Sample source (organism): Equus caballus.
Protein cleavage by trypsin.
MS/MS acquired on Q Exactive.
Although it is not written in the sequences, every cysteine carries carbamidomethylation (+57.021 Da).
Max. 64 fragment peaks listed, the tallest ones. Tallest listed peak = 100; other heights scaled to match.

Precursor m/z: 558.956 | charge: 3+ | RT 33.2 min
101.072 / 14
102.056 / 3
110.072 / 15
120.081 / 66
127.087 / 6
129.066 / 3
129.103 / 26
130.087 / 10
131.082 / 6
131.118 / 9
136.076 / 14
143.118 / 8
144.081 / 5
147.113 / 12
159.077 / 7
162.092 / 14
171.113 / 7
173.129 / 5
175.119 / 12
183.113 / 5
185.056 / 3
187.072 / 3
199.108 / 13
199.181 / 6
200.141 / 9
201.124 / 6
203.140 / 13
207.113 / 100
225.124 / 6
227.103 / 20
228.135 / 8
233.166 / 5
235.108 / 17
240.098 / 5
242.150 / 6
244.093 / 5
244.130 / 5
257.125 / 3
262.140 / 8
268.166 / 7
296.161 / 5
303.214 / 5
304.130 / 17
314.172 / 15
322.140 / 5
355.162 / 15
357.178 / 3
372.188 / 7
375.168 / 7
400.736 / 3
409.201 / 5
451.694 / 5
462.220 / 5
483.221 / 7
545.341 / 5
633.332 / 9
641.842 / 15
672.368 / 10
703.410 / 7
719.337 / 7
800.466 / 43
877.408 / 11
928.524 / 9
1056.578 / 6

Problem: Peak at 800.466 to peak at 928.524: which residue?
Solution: The two peaks differ by 128.058; this matches glutamine (Q), residue mass 128.059.

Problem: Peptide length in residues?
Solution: Number of residues: 15.

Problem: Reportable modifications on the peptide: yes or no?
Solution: No modification to report.

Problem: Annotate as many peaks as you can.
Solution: a2 at 207.113, immonium F at 120.081, y7 at 800.466, y1-18 at 129.103, int(PE) at 227.103, b2 at 235.108, b3-18 at 304.130, int(PEQ) at 355.162, int(ALE) at 314.172, y11^2 at 641.842, immonium Q at 101.072, int(PE-28) at 199.108, y1 at 147.113, y1-17 at 130.087, y8 at 928.524, y11-17^2 at 633.332, int(PEQQ) at 483.221, y6 at 703.410, int(SA) at 159.077, b4-18 at 375.168, int(SA-28) at 131.082, y9 at 1056.578, int(ALE-18) at 296.161, b3 at 322.140, y4 at 545.341, y2 at 303.214, immonium E at 102.056, int(QQ) at 257.125, y7^2 at 400.736

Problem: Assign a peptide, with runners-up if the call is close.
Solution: SFSAPEQQPSALERK (confident)

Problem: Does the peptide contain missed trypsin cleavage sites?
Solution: n = 1; after R14.

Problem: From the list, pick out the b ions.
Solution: b2 and b3.